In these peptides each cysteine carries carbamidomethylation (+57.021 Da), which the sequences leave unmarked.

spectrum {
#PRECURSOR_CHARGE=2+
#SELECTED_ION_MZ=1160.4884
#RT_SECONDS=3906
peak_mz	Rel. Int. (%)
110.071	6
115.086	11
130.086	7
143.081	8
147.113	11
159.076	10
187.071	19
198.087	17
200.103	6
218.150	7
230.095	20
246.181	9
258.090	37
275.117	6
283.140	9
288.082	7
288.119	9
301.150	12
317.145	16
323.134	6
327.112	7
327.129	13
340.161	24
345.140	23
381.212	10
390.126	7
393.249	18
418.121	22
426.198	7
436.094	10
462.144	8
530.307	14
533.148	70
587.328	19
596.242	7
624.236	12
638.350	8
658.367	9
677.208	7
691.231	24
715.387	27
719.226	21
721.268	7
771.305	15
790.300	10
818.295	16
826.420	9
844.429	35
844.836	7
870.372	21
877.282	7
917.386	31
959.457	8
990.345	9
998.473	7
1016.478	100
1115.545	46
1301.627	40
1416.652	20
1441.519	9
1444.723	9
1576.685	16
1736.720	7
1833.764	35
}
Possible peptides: {"[+43.0058]-VGTGEPCCDWVGDEGAGHFVK": "99%"}
Modified residues: carbamylation on the N-terminus
Monoisotopic mass: 2318.9685 Da
Bonds covered: 19 of 20
Taxon: Homo sapiens
Precursor neutral mass: 2318.962 Da
Residues the ladder does not order: G4-E5
What each peak is: Imm-H 110.07, a1 115.09, y1-NH3 130.09, b1 143.08, y1 147.11, int(GT) 159.08, int(GE) 187.07, b2 200.10, int(PC-CO) 230.10, y2 246.18, int(PC) 258.09, b3-H2O 283.14, int(TGE) 288.12, b3 301.15, b4-H2O 340.16, int(GTGE) 345.14, y3 393.25, int(PCC) 418.12, int(CCD) 436.09, int(CDW) 462.14, y4 530.31, int(PCCD) 533.15, y5 587.33, y6 658.37, y7 715.39, int(PCCDW) 719.23, int(PCCDWV) 818.30, y8-H2O 826.42, y8 844.43, y16++ 917.39, y9 959.46, y10-H2O 998.47, y10 1016.48, y11 1115.55, y12 1301.63, y13 1416.65, y14 1576.69, y15 1736.72, y16 1833.76

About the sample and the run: Organism of origin: Homo sapiens. Conditions of this sample: clinical group: histologically normal; time: adult; material: testis; extract: basic reversed-phase peptide fractionation; method: basic reversed-phase fractionation, LTQ Orbitrap Elite; fraction: 02. Protease used: trypsin. Ions fragmented via HCD.